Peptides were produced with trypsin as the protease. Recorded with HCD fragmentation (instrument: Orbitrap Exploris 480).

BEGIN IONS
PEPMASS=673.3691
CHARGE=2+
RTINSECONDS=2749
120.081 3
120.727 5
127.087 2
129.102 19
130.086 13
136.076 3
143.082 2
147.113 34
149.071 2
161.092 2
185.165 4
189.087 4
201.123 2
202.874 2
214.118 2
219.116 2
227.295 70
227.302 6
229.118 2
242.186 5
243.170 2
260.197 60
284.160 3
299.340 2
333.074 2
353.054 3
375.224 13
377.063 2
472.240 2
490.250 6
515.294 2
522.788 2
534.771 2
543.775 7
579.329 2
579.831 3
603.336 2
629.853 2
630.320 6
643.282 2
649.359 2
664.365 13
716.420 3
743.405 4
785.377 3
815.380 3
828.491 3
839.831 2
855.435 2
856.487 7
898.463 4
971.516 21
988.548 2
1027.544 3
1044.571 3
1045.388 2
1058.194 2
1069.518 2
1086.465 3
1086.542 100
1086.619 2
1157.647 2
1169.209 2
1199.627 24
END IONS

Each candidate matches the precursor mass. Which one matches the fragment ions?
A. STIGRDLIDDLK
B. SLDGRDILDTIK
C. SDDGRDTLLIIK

A, which is STIGRDLIDDLK. Tally of matched b and y ions: 20 for A, 7 for B and 6 for C.

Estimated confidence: confident
Fragment assignments: 147.113: y_1+, 260.197: y_2+, 375.224: y_3+, 490.250: y_4+, 603.336: y_5+, 716.420: y_6+, 1044.571: y_9+, 522.788: y_9++, 1157.647: y_10+, 579.329: y_10++, 629.853: y_11++, 189.087: b_2+, 515.294: b_5+, 630.320: b_6+, 743.405: b_7+, 856.487: b_8+, 971.516: b_9+, 1086.542: b_10+, 543.775: b_10++, 1199.627: b_11+, 129.102: y_1-H2O+, 130.086: y_1-NH3+, 242.186: y_2-H2O+, 243.170: y_2-NH3+, 472.240: y_4-H2O+, 1027.544: y_9-NH3+, 284.160: b_3-H2O+, 1069.518: b_10-NH3+, 534.771: b_10-H2O++, 161.092: a_2+, 828.491: a_8+, 664.365: prec-H2O++, 201.123: internal DL-CO, 229.118: internal DL, 579.831: y_10++ isotope